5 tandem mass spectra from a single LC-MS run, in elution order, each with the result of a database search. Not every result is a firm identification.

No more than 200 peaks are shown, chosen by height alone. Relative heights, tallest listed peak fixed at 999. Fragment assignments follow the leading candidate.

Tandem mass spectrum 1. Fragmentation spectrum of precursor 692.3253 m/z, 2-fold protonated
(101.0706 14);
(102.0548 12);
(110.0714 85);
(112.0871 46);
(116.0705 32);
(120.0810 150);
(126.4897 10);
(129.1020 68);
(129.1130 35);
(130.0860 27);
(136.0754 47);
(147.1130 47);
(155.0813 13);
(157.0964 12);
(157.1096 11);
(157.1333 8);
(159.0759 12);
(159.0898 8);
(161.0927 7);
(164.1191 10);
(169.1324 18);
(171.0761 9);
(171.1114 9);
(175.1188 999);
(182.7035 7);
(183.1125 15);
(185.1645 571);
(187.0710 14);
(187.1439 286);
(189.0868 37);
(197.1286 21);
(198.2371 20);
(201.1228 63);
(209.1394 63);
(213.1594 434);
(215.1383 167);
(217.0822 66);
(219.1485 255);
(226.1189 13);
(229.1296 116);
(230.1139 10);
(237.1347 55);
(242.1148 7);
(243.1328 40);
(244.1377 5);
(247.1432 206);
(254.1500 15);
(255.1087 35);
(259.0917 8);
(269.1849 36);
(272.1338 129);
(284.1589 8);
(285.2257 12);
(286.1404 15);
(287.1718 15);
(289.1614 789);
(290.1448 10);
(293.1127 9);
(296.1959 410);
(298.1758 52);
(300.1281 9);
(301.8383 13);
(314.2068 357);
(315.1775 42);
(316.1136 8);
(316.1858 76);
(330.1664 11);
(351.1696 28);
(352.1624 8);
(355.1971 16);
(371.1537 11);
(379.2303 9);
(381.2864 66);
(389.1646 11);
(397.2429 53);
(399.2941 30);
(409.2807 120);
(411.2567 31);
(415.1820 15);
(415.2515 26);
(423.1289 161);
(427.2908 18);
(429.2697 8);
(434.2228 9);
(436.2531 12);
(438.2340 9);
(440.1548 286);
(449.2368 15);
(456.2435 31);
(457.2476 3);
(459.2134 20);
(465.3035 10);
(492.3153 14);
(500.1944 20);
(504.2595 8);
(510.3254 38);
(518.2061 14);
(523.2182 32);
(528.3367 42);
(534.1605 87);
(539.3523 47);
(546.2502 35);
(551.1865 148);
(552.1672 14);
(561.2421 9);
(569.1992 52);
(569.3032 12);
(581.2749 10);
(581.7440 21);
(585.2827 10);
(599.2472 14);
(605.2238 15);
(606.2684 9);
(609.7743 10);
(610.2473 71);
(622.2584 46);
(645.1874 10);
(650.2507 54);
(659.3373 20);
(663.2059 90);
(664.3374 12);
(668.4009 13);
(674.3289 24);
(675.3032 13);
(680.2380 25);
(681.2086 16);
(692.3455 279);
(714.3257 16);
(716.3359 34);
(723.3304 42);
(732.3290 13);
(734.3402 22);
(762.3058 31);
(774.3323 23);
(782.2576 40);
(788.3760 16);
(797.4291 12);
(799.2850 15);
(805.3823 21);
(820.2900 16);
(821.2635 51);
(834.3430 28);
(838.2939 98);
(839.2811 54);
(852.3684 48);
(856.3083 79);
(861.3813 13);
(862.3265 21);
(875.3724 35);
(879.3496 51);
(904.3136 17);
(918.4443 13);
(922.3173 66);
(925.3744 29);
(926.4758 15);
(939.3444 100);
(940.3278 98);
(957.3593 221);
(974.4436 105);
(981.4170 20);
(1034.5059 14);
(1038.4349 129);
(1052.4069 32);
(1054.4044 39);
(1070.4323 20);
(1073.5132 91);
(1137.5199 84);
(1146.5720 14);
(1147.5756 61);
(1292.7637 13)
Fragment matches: 175.1188 -> y1+ +R, 289.1614 -> y2+ +N, 440.1548 -> y3+ +C[+47.9847], 569.1992 -> y4+ +E, 799.2850 -> y6+ +TE, 856.3083 -> y7+ +G, 957.3593 -> y8+ +T, 1070.4323 -> y9+ +I, 213.1594 -> b2+ +LV, 314.2068 -> b3+ +T, 427.2908 -> b4+ +I, 528.3367 -> b5+ +T, 157.1096 -> y1-H2O+, 272.1338 -> y2-NH3+, 423.1289 -> y3-NH3+, 551.1865 -> y4-H2O+, 552.1672 -> y4-NH3+, 681.2086 -> y5-NH3+, 782.2576 -> y6-NH3+, 838.2939 -> y7-H2O+, 839.2811 -> y7-NH3+, 939.3444 -> y8-H2O+, 940.3278 -> y8-NH3+, 296.1959 -> b3-H2O+, 409.2807 -> b4-H2O+, 510.3254 -> b5-H2O+, 668.4009 -> b7-H2O+, 926.4758 -> b9-H2O+, 185.1645 -> a2+, 399.2941 -> a4+, 159.0759 -> int(TG), 183.1125 -> int(VT-H2O), 187.1439 -> int(TI-CO), 197.1286 -> int(TI-H2O), 201.1228 -> int(VT), 215.1383 -> int(TI), 259.0917 -> int(EE), 298.1758 -> int(TIT-H2O), 316.1858 -> int(TIT), 389.1646 -> int(TGTE), 415.2515 -> int(VTIT), 102.0548 -> imm(E), 112.0871 -> imm(R-NH3), 129.1130 -> imm(R)
Peptide call: LVTITGTEEC[+47.9847]NR
How sure: strong, 90%
Modified residues: trioxidation on C10; Chemical formula: C54H94N16O24S; Calculated monoisotopic mass: 1382.6348 Da; Error: +0.9 ppm; Bonds covered: 9 of 11

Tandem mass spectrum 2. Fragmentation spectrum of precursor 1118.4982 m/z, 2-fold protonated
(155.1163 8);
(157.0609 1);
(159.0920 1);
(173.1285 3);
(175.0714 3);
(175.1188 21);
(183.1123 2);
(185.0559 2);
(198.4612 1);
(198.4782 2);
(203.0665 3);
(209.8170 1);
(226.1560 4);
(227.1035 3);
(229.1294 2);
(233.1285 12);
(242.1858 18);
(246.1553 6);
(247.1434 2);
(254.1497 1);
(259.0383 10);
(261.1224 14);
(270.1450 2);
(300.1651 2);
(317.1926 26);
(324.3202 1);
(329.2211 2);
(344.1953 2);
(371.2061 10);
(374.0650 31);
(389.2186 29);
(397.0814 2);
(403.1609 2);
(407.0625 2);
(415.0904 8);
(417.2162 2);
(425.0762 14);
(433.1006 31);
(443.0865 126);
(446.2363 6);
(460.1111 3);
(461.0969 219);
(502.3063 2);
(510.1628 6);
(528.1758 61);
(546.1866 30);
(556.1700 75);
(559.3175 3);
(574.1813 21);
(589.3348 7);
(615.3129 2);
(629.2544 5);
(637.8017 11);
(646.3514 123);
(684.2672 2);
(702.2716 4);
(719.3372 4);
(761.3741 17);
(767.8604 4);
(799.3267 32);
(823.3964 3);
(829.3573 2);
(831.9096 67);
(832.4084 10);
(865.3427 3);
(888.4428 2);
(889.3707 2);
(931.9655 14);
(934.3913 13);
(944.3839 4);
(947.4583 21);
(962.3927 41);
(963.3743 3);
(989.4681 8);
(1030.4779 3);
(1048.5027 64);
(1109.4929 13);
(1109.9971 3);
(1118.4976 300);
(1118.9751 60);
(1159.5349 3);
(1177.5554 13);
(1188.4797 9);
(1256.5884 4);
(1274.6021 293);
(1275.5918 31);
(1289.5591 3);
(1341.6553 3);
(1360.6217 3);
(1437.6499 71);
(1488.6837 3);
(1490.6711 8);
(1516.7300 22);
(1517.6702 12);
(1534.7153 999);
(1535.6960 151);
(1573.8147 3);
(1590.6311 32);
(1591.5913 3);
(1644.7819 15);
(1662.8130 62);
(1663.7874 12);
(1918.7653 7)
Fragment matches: 175.1188 -> y1+ +R, 246.1553 -> y2+ +A, 317.1926 -> y3+ +A, 446.2363 -> y4+ +E, 559.3175 -> y5+ +L, 646.3514 -> y6+ +S, 761.3741 -> y7+ +D, 947.4583 -> y8+ +W, 1048.5027 -> y9+ +T, 1177.5554 -> y10+ +E, 1274.6021 -> y11+ +P, 637.8017 -> y11++, 719.3372 -> y12++ +Y, 1534.7153 -> y13+ +P, 767.8604 -> y13++, 1662.8130 -> y14+ +K, 831.9096 -> y14++, 888.4428 -> y15++ +I, 931.9655 -> y16++ +S, 259.0383 -> b2+ +C[+39.9949]D, 374.0650 -> b3+ +D, 461.0969 -> b4+ +S, 574.1813 -> b5+ +I, 702.2716 -> b6+ +K, 799.3267 -> b7+ +P, 962.3927 -> b8+ +Y, 1188.4797 -> b10+ +PE, 1590.6311 -> b13+ +TWD, 229.1294 -> y2-NH3+, 300.1651 -> y3-NH3+, 1159.5349 -> y10-H2O+, 1256.5884 -> y11-H2O+, 823.3964 -> y14-NH3++, 443.0865 -> b4-H2O+, 556.1700 -> b5-H2O+, 684.2672 -> b6-H2O+, 944.3839 -> b8-H2O+, 433.1006 -> a4+, 546.1866 -> a5+, 934.3913 -> a8+, 1109.4929 -> precursor-H2O++, 1118.4976 -> precursor++, 175.0714 -> int(DS-CO), 185.0559 -> int(DS-H2O), 203.0665 -> int(DS), 226.1560 -> int(KP), 227.1035 -> int(PE), 233.1285 -> int(PY-CO), 242.1858 -> int(IK), 261.1224 -> int(PY), 389.2186 -> int(KPY), 403.1609 -> int(TWD), 629.2544 -> int(PETWD), 159.0920 -> imm(W), 832.4084 -> y14++ isotope, 1109.9971 -> precursor-H2O++ isotope
Peptide call: C[+39.9949]DDSIKPYPETWDSLEAAR
How sure: moderate, 70%

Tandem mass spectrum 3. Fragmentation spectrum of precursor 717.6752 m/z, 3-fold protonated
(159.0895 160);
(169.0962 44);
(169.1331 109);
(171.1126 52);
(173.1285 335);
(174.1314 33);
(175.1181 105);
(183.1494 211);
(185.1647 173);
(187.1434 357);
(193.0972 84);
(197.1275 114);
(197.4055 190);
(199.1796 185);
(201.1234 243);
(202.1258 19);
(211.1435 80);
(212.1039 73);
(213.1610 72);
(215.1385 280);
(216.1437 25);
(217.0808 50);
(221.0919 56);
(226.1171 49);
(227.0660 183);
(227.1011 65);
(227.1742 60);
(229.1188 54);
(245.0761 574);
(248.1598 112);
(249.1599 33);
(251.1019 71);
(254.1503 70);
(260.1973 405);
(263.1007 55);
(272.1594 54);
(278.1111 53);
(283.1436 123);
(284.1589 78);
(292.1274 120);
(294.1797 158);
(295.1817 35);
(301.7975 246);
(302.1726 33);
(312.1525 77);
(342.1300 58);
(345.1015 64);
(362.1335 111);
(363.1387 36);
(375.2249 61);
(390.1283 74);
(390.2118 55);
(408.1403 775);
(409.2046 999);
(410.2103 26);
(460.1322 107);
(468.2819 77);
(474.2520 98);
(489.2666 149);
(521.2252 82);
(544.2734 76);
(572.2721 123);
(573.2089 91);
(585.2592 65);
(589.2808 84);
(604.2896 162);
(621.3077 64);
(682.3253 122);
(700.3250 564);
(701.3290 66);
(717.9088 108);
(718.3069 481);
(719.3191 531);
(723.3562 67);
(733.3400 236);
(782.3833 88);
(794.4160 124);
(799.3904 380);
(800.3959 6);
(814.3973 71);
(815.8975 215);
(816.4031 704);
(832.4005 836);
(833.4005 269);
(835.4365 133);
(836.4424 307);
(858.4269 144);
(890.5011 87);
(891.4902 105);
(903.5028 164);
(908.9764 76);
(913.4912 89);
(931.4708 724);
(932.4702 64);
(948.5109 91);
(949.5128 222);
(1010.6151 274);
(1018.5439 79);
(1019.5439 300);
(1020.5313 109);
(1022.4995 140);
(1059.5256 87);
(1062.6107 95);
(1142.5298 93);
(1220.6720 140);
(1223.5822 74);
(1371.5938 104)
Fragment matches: 260.1973 -> y2+ +IK, 375.2249 -> y3+ +D, 489.2666 -> y4+ +N, 604.2896 -> y5+ +D, 719.3191 -> y6+ +D, 832.4005 -> y7+ +I, 931.4708 -> y8+ +V, 1059.5256 -> y9+ +Q, 815.8975 -> y14++, 245.0761 -> b2+ +ED, 408.1403 -> b3+ +Y, 521.2252 -> b4+ +I, 814.3973 -> b7+ +PPV, 227.0660 -> b2-H2O+, 390.1283 -> b3-H2O+, 217.0808 -> a2+, 294.1797 -> int(PPV), 312.1525 -> int(PVD), 345.1015 -> int(DDN), 409.2046 -> int(PPVD), 460.1322 -> int(DDND), 572.2721 -> int(PPVDY), 700.3250 -> int(PPVDYQ), 295.1817 -> int(PPV) isotope, 410.2103 -> int(PPVD) isotope, 701.3290 -> int(PPVDYQ) isotope, 833.4005 -> y7+ isotope, 932.4702 -> y8+ isotope
Peptide call: EDYIPPVDYQVIDDNDIK
How sure: very strong, 99%
Modified residues: none; Chemical formula: C96H143N21O35; Calculated monoisotopic mass: 2150.0055 Da; Error: -0.8 ppm; Bonds covered: 12 of 17

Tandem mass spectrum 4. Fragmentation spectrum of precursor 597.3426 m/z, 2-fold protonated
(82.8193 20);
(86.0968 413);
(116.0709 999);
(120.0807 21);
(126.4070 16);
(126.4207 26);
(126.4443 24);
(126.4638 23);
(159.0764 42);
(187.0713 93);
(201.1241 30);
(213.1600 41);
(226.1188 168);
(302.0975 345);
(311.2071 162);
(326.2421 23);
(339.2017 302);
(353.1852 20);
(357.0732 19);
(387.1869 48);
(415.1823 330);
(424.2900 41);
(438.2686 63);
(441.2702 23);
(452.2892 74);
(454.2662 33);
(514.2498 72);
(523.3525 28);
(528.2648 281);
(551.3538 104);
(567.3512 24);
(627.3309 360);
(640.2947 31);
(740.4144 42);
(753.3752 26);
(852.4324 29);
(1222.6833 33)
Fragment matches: 116.0709 -> y1+ +P, 454.2662 -> y5+, 567.3512 -> y6+ +I, 187.0713 -> b2+ +DA, 302.0975 -> b3+ +D, 415.1823 -> b4+ +I, 528.2648 -> b5+ +I, 627.3309 -> b6+ +V, 740.4144 -> b7+ +I, 339.2017 -> y4-H2O+, 159.0764 -> a2+, 387.1869 -> a4+, 213.1600 -> int(IV), 226.1188 -> int(PAG), 326.2421 -> int(IIV), 441.2702 -> int(DIIV), 86.0968 -> imm(L/I)
Peptide call: DADIIVIPAGIP
How sure: very strong, 99%
Modified residues: none; Chemical formula: C55H92N12O17; Calculated monoisotopic mass: 1192.6703 Da; Error: +0.3 ppm; Bonds covered: 7 of 11

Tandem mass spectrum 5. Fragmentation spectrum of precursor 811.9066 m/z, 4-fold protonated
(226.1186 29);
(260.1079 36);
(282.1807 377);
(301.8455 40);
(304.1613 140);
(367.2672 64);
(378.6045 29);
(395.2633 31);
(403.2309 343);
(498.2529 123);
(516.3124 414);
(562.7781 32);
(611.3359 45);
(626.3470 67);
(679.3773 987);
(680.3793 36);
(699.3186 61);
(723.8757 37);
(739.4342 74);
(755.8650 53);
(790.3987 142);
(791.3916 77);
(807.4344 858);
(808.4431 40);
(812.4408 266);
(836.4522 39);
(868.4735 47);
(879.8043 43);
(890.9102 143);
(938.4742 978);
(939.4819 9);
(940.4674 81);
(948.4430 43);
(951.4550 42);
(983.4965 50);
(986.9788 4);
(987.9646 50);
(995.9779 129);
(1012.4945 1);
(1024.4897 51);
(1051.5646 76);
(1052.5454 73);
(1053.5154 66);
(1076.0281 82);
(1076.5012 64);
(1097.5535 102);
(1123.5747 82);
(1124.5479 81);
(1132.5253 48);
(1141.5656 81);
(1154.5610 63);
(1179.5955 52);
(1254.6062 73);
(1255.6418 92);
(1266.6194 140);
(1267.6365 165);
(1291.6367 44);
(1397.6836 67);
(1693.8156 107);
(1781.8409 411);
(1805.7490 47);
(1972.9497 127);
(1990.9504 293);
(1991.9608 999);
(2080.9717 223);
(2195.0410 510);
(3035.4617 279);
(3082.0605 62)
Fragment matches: 304.1613 -> y2+ +ER, 403.2309 -> y3+ +V, 516.3124 -> y4+ +L, 679.3773 -> y5+ +Y, 807.4344 -> y6+ +Q, 938.4742 -> y7+ +M, 1051.5646 -> y8+ +I, 1179.5955 -> y10+ +GA, 1693.8156 -> y14+, 890.9102 -> y15++ +S, 1990.9504 -> y17+ +PI, 995.9779 -> y17++, 1132.5253 -> y20++ +DGT, 282.1807 -> b3+ +IPA, 395.2633 -> b4+ +L, 611.3359 -> b6+ +TD, 739.4342 -> b7+ +K, 1097.5535 -> b21++, 790.3987 -> y6-NH3+, 1972.9497 -> y17-H2O+, 986.9788 -> y17-H2O++, 1024.4897 -> b19-H2O++, 1053.5154 -> b20-NH3++, 367.2672 -> a4+, 260.1079 -> int(MQ), 498.2529 -> int(PALTD), 626.3470 -> int(PALTDK), 680.3793 -> y5+ isotope, 808.4431 -> y6+ isotope, 939.4819 -> y7+ isotope
Peptide call: IPALTDKLEDGTPISLFESGAIMQYLVER + a calcium ion in place of two protons (+37.947 Da) (site open)
How sure: strong, 90%

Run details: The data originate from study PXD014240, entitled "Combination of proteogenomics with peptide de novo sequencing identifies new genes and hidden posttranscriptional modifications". Biological source: Sordaria macrospora. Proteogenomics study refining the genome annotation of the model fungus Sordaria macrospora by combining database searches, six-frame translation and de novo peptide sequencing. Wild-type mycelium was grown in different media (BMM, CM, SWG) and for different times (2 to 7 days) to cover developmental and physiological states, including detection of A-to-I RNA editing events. Conditions of this sample: strain: R19027 (wild type); genotype: wild type; genome: PRJNA391581; material: mycelium; time: 7 days; medium: BMM liquid medium; method: trypsin digestion, pH 8. Digestion protease: trypsin.